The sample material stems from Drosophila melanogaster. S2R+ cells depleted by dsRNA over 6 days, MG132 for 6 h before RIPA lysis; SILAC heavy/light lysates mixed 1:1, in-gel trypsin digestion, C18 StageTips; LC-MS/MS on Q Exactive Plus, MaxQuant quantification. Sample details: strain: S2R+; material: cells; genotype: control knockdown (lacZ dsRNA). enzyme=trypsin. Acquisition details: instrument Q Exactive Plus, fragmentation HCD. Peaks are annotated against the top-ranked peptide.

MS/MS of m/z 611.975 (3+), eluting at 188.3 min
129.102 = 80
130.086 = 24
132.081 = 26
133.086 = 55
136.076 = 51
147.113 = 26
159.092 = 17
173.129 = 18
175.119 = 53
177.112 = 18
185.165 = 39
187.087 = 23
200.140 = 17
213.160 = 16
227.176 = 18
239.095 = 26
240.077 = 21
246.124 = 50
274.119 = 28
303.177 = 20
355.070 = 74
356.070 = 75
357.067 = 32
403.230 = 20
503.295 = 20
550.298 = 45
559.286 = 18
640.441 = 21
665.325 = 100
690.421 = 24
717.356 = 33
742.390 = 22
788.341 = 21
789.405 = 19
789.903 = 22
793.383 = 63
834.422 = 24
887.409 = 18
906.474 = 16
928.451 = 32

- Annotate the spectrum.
  175.119 (y1+) | 403.230 (y3+) | 550.298 (y4+) | 665.325 (y5+) | 793.383 (y6+) | 906.474 (y7+) | 559.286 (y9++) | 274.119 (b2+) | 717.356 (b6+) | 928.451 (b8+) | 246.124 (a2+) | 159.092 (imm. W)

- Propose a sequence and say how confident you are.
  SWDKLSPNLQDFLDR (almost certain, 99%)

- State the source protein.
  non-specific serine/threonine protein kinase (Pak3, A0A0B4KGS4), residues 510 to 524.

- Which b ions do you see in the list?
  b2, b6 and b8.

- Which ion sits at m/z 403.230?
  The m/z 403.230 peak is y3+, meaning the last 3 residues (LDR), charge 1+.